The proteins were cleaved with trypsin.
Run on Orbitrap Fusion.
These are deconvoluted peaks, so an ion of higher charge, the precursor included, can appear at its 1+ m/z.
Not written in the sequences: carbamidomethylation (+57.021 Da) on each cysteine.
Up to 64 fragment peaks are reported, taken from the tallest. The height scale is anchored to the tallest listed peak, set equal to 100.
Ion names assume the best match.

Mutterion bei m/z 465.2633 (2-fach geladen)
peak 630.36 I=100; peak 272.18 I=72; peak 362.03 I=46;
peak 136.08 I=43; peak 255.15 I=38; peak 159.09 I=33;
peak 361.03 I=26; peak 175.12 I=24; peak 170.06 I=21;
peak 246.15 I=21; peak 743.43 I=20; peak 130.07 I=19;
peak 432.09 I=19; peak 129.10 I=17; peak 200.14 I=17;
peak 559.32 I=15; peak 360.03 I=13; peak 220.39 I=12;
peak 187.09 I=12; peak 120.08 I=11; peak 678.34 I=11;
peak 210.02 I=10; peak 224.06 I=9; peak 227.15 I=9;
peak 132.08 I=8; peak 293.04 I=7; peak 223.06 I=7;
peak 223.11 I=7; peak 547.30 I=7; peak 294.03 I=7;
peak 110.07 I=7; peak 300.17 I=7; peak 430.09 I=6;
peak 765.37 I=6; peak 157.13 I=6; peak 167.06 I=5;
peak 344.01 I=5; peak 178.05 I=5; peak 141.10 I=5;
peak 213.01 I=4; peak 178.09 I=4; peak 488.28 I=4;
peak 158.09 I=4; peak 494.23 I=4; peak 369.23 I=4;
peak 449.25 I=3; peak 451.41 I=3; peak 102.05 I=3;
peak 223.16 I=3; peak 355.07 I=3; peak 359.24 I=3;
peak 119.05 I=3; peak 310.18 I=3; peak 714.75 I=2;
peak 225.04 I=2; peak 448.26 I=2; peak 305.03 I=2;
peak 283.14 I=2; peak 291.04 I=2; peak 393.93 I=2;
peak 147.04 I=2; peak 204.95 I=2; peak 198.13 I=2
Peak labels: 175.12 -> y_1; 246.15 -> y_2; 488.28 -> y_4; 559.32 -> y_5; 630.36 -> y_6; 743.43 -> y_7; 300.17 -> b_2; 158.09 -> y_1-NH3; 272.18 -> a_2; 102.05 -> E immonium; 159.09 -> W immonium
Peptide: WIAAIEAR
P(correct): 50%
Not ruled out: WIAALEAR, probability 50%
Precursor neutral mass: 928.512 Da